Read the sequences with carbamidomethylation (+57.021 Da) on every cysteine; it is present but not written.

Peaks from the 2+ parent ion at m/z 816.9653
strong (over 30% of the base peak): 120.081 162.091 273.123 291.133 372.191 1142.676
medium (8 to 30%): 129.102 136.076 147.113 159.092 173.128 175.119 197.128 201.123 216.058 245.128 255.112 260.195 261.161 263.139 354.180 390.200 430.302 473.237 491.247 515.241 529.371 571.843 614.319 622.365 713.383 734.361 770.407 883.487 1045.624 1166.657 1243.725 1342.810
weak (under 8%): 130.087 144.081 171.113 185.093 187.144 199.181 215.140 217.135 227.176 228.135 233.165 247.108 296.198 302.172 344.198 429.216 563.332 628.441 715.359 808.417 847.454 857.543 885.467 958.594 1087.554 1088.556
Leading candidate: (+42.01)-FTVTPSTTQVVGILK - likely
Observed mass: 1631.916 Da
Ions assigned:
ion	m/z
Imm-F	120.081
y(1)-H2O	129.102
y(1)-NH3	130.087
y(1)	147.113
a(1)	162.091
internal-GI	171.113
internal-TV-CO	173.128
internal-PS	185.093
internal-IL-CO	199.181
internal-TV	201.123
internal-IL	227.176
internal-QV	228.135
y(2)	260.195
a(2)	263.139
b(2)-H2O	273.123
b(2)	291.133
internal-TVT	302.172
b(3)-H2O	372.191
b(3)	390.200
y(4)	430.302
b(4)-H2O	473.237
b(4)	491.247
y(5)	529.371
y(11)-NH3++	563.332
y(11)++	571.843
y(12)++	622.365
y(6)	628.441
y(8)	857.543
y(9)	958.594
y(10)	1045.624
y(11)	1142.676
y(12)	1243.725

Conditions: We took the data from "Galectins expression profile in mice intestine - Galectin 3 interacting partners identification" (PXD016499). The sample is from Mus musculus. Conditions of this sample: strain: C57BL/6; material: jejunum enterocytes. The protein sample was treated with trypsin for digestion. MS2 fragmentation method: HCD.